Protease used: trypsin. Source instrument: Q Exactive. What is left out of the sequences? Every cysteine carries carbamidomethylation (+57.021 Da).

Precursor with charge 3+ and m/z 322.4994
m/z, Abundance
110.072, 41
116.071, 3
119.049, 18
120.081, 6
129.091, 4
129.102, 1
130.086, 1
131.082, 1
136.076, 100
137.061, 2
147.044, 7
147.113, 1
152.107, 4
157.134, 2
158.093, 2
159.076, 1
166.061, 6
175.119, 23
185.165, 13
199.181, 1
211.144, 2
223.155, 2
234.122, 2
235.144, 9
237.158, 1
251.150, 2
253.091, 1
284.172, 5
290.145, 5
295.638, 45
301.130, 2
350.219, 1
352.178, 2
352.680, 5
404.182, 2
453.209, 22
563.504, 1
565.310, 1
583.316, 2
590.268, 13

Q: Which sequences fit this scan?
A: YVIHYDR (prob. 99%)

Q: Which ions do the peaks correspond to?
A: 110.072: immonium H, 136.076: immonium Y, 137.061: y2-NH3++, 158.093: y1-NH3+, 175.119: y1+, 223.155: internal IH-CO, 235.144: a2+, 251.150: internal IH, 290.145: y2+, 295.638: y4++, 301.130: internal HY, 350.219: internal VIH, 352.178: y5++, 453.209: y3+, 590.268: y4+

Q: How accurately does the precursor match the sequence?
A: Since the calculated m/z is 322.4995, the error works out to -0.3 ppm.